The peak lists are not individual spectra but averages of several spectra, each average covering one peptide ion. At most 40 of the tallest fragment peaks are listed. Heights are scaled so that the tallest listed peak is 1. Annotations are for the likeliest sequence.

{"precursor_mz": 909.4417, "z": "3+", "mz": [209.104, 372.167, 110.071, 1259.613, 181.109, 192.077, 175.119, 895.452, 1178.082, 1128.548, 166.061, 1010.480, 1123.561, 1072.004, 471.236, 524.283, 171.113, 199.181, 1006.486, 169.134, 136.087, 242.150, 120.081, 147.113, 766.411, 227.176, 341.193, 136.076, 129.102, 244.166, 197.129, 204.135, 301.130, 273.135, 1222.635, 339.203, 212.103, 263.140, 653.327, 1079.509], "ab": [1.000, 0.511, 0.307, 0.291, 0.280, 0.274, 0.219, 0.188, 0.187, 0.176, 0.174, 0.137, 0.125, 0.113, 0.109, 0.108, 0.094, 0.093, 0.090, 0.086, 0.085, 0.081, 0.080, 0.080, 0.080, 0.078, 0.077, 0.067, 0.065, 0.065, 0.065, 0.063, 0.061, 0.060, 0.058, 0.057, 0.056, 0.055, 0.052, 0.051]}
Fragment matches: 175.119 y_1 +R | 524.283 y_4 +TTF | 653.327 y_5 +E | 766.411 y_6 +L | 895.452 y_7 +E | 1010.480 y_8 +D | 1123.561 y_9 +I | 1222.635 y_10 +V | 1006.486 y_17^2 | 1072.004 y_18^2 +M | 1128.548 y_19^2 +L | 1178.082 y_20^2 +V | 1259.613 y_21^2 +Y | 209.104 b_2 +AH | 372.167 b_3 +Y | 471.236 b_4 +V | 181.109 a_2 | 263.140 YV internal | 273.135 HY-CO internal | 301.130 HY internal | 110.071 imm H | 120.081 imm F | 136.076 imm Y
Ranking:
1. AHYVLMNVEAPQEVIDELETTFR plus a sodium ion in place of a proton (+21.982 Da), site not determined 99%
Protein's organism: Escherichia coli

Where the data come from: The analysed material came from Escherichia coli. How were the ions fragmented? By HCD.